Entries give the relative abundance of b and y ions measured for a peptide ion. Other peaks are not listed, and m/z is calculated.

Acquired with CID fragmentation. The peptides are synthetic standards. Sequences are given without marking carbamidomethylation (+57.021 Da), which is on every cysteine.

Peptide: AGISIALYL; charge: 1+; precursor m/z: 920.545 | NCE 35
295.165 = 3 (y2)
408.249 = 1 (y3)
442.266 = 4 (b5)
479.286 = 6 (y4)
513.303 = 12 (b6)
626.387 = 36 (b7)
679.403 = 3 (y6)
789.451 = 100 (b8)
792.487 = 5 (y7)
849.508 = 2 (y8)

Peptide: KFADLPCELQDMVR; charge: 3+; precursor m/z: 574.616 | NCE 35
174.108 = 1 (b3++)
175.119 = 11 (y1)
203.118 = 1 (y3++)
274.187 = 11 (y2)
276.171 = 2 (b2)
288.163 = 6 (b5++)
324.660 = 5 (y5++)
336.689 = 4 (b6++)
347.208 = 6 (b3)
381.202 = 16 (y6++)
405.228 = 18 (y3)
416.705 = 15 (b7++)
445.724 = 8 (y7++)
462.235 = 14 (b4)
481.226 = 30 (b8++)
520.255 = 63 (y4)
525.739 = 15 (y8++)
537.768 = 92 (b9++)
574.265 = 1 (y9++)
575.319 = 1 (b5)
601.797 = 40 (b10++)
630.807 = 8 (y10++)
648.313 = 100 (y5)
659.311 = 18 (b11++)
672.372 = 7 (b6)
688.321 = 6 (y11++)
723.839 = 6 (y12++)
724.831 = 15 (b12++)
761.397 = 31 (y6)
774.365 = 30 (b13++)
797.374 = 12 (y13++)
832.402 = 11 (b7)
890.440 = 28 (y7)
961.445 = 21 (b8)
1050.471 = 6 (y8)
1074.529 = 11 (b9)
1147.523 = 1 (y9)
1202.587 = 1 (b10)
1317.614 = 1 (b11)
1448.655 = 1 (b12)

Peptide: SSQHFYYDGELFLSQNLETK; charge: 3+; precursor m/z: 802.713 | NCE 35
248.160 = 7 (y2)
294.132 = 5 (b5++)
375.664 = 6 (b6++)
377.203 = 17 (y3)
410.214 = 6 (y7++)
440.189 = 4 (b4)
466.756 = 1 (y8++)
490.287 = 11 (y4)
514.709 = 14 (b8++)
540.290 = 11 (y9++)
543.220 = 5 (b9++)
587.257 = 9 (b5)
596.832 = 6 (y10++)
604.330 = 25 (y5)
607.741 = 15 (b10++)
664.283 = 51 (b11++)
732.389 = 42 (y6)
737.817 = 80 (b12++)
747.378 = 7 (y13++)
750.321 = 11 (b6)
794.359 = 66 (b13++)
819.421 = 83 (y7)
828.909 = 9 (y14++)
837.875 = 29 (b14++)
901.905 = 17 (b15++)
910.441 = 7 (y15++)
913.384 = 7 (b7)
932.505 = 35 (y8)
958.926 = 26 (b16++)
1015.468 = 100 (b17++)
1028.411 = 10 (b8)
1052.505 = 5 (y17++)
1079.990 = 49 (b18++)
1085.432 = 7 (b9)
1116.534 = 4 (y18++)
1130.513 = 46 (b19++)
1160.050 = 3 (y19++)
1192.657 = 5 (y10)
1214.475 = 12 (b10)
1321.700 = 2 (y11)
1327.559 = 12 (b11)
1378.721 = 1 (y12)
1474.627 = 3 (b12)
1656.812 = 1 (y14)